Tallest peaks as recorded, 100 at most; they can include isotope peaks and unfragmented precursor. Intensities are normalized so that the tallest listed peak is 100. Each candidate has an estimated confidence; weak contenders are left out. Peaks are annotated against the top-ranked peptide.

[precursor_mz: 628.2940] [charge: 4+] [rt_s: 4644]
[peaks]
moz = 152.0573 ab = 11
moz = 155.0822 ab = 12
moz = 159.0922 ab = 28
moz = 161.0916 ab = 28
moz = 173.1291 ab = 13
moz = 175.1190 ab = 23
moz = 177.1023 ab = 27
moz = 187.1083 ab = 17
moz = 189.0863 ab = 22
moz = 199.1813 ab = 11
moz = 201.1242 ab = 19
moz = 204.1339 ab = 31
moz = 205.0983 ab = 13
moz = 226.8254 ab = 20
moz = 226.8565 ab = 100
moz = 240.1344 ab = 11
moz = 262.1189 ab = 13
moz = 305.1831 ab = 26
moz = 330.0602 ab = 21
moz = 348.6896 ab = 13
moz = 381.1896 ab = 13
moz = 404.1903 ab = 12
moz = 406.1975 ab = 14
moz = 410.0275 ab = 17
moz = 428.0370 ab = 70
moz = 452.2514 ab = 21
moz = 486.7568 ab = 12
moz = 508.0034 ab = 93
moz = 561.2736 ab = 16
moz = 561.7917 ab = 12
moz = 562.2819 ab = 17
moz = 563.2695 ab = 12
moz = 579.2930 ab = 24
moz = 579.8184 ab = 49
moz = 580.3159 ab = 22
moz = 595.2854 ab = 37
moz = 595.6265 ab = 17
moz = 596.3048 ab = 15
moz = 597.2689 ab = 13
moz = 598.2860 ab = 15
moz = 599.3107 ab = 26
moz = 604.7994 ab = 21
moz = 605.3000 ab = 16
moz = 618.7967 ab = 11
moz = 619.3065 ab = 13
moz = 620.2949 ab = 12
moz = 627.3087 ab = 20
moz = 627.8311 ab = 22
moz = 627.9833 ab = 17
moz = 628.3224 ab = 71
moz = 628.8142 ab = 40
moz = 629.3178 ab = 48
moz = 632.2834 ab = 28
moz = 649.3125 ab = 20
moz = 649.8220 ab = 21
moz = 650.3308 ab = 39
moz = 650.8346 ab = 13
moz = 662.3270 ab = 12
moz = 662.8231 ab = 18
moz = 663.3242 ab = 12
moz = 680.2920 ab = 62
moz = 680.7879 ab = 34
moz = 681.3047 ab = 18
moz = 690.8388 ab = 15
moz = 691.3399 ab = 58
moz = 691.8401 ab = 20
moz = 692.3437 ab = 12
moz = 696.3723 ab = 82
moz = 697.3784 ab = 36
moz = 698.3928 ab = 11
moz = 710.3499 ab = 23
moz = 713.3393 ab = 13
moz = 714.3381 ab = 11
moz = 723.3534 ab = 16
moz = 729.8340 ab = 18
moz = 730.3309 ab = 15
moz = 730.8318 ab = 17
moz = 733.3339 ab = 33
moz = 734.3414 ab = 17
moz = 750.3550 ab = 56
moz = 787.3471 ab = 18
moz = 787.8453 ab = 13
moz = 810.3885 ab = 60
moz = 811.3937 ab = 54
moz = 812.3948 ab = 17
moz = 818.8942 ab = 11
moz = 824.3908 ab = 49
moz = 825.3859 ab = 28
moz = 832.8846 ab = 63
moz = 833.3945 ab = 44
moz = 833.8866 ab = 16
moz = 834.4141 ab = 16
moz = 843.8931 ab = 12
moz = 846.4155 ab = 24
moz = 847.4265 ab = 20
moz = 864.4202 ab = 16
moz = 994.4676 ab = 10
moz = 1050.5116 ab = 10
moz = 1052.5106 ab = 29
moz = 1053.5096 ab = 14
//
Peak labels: 204.13 (y2), 305.18 (y3), 452.25 (y4), 599.31 (y5), 696.37 (y6), 348.69 (y6 2+), 561.27 (y9 2+), 604.80 (y10 2+), 680.29 (y11 2+), 729.83 (y12 2+), 787.35 (y13 2+), 843.89 (y14 2+), 189.09 (b2), 597.27 (b6), 710.35 (b7), 824.39 (b8), 1052.51 (b10), 187.11 (y2-NH3), 404.19 (b8-NH3 2+), 750.36 (b14-H2O 2+), 161.09 (a2), 605.30 (y10 2+ isotope), 680.79 (y11 2+ isotope), 697.38 (y6 isotope), 730.33 (y12 2+ isotope), 730.83 (y12 2+ 2nd isotope), 787.85 (y13 2+ isotope), 1053.51 (b10 isotope)
Plausible peptides:
1) STVGHDLNLDVC[+47.9847]SKC[+57.0215]HPFFTGK, fairly high, 90%
Mods: trioxidation on C12 and carbamidomethylation on C15 | Calculated mass: 2509.1366 Da | Mass error: +4.1 ppm | Share of listed intensity explained: 29% | Bonds covered: 14 of 21 | From protein: Large ribosomal subunit protein bL31 (rpmE, P0A7N0) | Position in protein: 26-47 | Species: Escherichia coli | Measured neutral mass: 2509.147 Da

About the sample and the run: Material from Escherichia coli was analysed. Experimental condition: material: cells. The protease here was trypsin. Precursors were fragmented using HCD.